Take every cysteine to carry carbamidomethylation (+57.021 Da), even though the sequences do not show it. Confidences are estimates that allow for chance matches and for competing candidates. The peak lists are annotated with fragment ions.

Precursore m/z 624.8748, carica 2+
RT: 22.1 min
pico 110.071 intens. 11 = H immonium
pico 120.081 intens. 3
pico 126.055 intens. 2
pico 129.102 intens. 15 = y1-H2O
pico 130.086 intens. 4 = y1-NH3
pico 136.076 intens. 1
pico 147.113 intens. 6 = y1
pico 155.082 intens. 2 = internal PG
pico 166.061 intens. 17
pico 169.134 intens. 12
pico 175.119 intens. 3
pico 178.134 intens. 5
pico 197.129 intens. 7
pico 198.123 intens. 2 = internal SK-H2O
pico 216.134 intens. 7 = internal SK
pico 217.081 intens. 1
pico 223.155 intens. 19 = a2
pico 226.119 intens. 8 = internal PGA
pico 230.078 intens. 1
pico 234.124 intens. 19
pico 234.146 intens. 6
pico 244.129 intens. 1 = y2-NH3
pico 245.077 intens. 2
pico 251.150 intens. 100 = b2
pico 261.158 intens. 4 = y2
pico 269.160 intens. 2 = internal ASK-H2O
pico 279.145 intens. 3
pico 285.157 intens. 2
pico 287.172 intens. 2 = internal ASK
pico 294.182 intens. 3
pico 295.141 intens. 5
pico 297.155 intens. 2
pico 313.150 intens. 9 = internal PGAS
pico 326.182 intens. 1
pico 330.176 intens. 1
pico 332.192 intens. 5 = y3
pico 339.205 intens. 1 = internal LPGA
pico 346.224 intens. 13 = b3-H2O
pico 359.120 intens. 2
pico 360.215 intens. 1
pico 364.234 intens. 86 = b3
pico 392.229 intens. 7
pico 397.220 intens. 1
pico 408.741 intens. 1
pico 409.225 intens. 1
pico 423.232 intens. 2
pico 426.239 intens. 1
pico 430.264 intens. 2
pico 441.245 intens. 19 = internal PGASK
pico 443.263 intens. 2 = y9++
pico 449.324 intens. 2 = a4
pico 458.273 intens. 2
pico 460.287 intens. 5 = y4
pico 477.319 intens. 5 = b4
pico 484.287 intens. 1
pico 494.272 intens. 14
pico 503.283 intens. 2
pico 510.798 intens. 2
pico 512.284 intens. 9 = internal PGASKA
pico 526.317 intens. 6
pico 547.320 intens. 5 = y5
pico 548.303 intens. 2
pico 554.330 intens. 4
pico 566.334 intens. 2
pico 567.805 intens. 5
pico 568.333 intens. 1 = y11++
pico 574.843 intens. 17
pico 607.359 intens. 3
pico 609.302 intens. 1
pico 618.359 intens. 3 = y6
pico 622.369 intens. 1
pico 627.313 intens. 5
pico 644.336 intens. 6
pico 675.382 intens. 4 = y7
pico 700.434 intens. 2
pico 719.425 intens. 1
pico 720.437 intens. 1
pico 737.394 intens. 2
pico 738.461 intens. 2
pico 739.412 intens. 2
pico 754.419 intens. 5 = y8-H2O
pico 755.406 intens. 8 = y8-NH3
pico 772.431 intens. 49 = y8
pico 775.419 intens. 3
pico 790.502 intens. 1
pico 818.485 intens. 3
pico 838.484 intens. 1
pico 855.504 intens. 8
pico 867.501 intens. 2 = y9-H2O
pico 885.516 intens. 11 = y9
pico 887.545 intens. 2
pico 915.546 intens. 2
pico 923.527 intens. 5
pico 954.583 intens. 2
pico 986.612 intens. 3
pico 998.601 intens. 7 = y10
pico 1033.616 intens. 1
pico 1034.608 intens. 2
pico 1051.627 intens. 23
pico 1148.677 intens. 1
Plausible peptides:
* LHLLPGASKANK 0.99
Formula: C56H97N17O15
Calculated monoisotopic mass: 1247.7350 Da
Bond coverage: 11 of 11
Order not shown by the fragments: none

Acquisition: The sample: run type: standard. Fragmentation method: HCD. Origin: chemical peptide synthesis.